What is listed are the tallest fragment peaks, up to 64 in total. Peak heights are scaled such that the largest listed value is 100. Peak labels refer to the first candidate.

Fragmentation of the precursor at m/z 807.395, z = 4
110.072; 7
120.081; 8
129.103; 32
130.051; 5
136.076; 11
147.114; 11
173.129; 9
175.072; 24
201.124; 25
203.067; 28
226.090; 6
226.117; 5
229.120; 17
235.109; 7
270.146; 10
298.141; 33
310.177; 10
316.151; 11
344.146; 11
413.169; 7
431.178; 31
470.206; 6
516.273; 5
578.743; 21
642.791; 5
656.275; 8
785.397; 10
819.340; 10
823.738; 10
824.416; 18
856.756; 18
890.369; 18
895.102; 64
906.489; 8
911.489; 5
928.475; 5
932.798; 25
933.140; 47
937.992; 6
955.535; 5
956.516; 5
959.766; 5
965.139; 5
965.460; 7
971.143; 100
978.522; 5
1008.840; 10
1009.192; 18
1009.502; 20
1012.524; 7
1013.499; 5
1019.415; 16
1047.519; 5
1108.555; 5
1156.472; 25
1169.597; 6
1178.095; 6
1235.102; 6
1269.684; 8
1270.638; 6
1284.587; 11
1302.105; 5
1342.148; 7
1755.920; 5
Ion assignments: 147.114 = y1 +K; 310.177 = y2 +Y; 470.206 = y3 +C[Carbamidomethyl]; 656.275 = y5 +GE; 819.340 = y6 +Y; 890.369 = y7 +A; 1019.415 = y8 +E; 1156.472 = y9 +H; 578.743 = y9^2; 1284.587 = y10 +K; 642.791 = y10^2; 785.397 = y19^3; 1235.102 = y20^2 +D; 823.738 = y20^3; 856.756 = y21^3 +V; 1342.148 = y22^2 +D; 895.102 = y22^3; 932.798 = y23^3 +I; 971.143 = y24^3 +D; 1008.840 = y25^3 +I; 203.067 = b2 +DS; 316.151 = b3 +I; 431.178 = b4 +D; 906.489 = b16^2; 129.103 = y1-H2O; 298.141 = b3-H2O; 413.169 = b4-H2O; 175.072 = a2; 173.129 = internal-SI-CO; 201.124 = internal-SI; 229.120 = internal-ID; 235.109 = internal-AY; 344.146 = internal-DID; 110.072 = imm. H; 136.076 = imm. Y; 933.140 = y23^3+i
Interpretation: DSIDIDVDTIDRIIQVMKHEAYGEC[Carbamidomethyl]YK (prob. 0.99)
Modified residues: carbamidomethylation on C25; Theoretical neutral mass: 3225.5322 Da; Share of listed intensity explained: 78%; Bond coverage: 17 of 26; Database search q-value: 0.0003; Protein: Collagen alpha-2(VI) chain isoform X1 (COL6A2, A0A6J0VF06); Location: 218-244; Protein's organism: Pogona vitticeps

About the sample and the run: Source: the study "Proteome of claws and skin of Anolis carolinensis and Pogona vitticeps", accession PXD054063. Organisms in this study: Anolis carolinensis and Pogona vitticeps. The peptides come from proteins digested with trypsin. The instrument in this experiment was Orbitrap Exploris 480; ions were fragmented by HCD.